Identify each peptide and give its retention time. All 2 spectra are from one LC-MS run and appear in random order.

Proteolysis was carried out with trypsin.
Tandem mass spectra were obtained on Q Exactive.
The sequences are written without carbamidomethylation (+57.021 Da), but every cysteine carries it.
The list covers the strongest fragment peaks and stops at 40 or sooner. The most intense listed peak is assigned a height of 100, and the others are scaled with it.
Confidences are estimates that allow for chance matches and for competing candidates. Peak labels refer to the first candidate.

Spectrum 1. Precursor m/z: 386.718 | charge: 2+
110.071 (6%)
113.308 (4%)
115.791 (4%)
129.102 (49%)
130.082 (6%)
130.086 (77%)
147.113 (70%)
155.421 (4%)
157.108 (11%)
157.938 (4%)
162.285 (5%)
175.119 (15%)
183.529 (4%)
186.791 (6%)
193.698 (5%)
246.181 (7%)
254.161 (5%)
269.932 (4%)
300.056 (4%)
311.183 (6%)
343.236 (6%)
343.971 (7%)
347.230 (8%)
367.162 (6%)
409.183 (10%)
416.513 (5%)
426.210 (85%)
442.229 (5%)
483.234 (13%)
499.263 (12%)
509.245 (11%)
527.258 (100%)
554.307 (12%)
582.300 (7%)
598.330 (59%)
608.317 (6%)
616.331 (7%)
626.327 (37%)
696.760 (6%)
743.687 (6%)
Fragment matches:
y1 +K: 147.11
y2 +V: 246.18
y3 +T: 347.23
y6 +PGD: 616.33
b2 +RP: 254.16
b3 +G: 311.18
b4 +D: 426.21
b5 +T: 527.26
b6 +V: 626.33
y1-18: 129.10
y1-17: 130.09
b4-17: 409.18
b5-18: 509.25
b6-18: 608.32
a5: 499.26
a6: 598.33
Putative peptide: RPGDTVK - 99%
RT: 6.2 min

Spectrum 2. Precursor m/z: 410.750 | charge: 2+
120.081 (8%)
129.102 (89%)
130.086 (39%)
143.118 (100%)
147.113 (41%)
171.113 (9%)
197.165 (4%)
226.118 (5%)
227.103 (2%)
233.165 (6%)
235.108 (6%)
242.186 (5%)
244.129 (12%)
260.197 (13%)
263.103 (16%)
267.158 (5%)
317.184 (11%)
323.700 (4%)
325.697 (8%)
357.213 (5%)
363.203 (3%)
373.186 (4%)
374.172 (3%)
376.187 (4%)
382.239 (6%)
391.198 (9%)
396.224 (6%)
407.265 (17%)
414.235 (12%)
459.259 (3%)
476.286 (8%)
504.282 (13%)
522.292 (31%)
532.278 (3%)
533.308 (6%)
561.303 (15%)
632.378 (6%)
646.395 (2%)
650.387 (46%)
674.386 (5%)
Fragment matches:
y1 +K: 147.11
y2 +L: 260.20
y3 +F: 407.27
y4 +D: 522.29
y5 +K: 650.39
y5(2+): 325.70
y6(2+) +L: 382.24
b2 +GL: 171.11
b4 +KD: 414.24
b5 +F: 561.30
b6 +L: 674.39
y1-18: 129.10
y1-17: 130.09
y2-18: 242.19
y4-18: 504.28
y5-18: 632.38
y5-17(2+): 317.18
b4-18: 396.22
a2: 143.12
a5: 533.31
a6: 646.40
DF-28 internal: 235.11
KD internal: 244.13
DF internal: 263.10
LKD internal: 357.21
DFL internal: 376.19
KDF internal: 391.20
immonium F: 120.08
Putative peptide: GLKDFLK - 99%
RT: 26.4 min